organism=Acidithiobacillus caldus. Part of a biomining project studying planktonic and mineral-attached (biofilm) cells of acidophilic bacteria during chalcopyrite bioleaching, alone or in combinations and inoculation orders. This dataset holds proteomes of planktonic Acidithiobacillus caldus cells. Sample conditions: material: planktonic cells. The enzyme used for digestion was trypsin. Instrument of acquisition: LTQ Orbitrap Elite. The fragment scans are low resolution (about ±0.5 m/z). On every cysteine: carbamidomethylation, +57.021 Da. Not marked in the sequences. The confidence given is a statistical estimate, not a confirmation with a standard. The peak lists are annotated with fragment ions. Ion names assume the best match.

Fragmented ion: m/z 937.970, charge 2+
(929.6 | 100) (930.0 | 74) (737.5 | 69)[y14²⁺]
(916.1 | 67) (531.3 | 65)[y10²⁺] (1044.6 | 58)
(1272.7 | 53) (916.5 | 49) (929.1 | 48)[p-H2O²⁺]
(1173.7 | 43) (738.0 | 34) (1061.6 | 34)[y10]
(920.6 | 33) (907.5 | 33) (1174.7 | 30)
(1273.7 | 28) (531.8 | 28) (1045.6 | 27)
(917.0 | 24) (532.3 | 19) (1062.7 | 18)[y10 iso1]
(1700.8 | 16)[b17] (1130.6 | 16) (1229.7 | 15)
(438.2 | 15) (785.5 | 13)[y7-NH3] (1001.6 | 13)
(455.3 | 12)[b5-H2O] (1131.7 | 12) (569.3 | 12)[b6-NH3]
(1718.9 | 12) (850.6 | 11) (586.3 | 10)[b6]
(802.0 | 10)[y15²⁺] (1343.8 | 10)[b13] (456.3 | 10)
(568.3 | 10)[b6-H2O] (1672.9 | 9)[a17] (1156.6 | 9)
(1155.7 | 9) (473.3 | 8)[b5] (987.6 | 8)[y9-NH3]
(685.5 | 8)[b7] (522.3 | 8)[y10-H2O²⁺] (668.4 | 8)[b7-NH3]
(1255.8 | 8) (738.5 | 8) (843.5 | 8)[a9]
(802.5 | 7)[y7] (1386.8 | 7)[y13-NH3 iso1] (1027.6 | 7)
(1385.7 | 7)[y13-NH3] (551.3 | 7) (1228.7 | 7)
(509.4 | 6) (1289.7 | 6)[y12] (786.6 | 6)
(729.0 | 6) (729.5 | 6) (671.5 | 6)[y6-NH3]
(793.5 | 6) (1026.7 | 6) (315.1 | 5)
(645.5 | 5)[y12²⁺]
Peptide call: SANEAIVEGTTNRGQTAR [confident, 99%]
Modified residues: none
Formula: C74H127N27O30
Theoretical neutral mass: 1873.9242 Da
Bond coverage: 9 of 17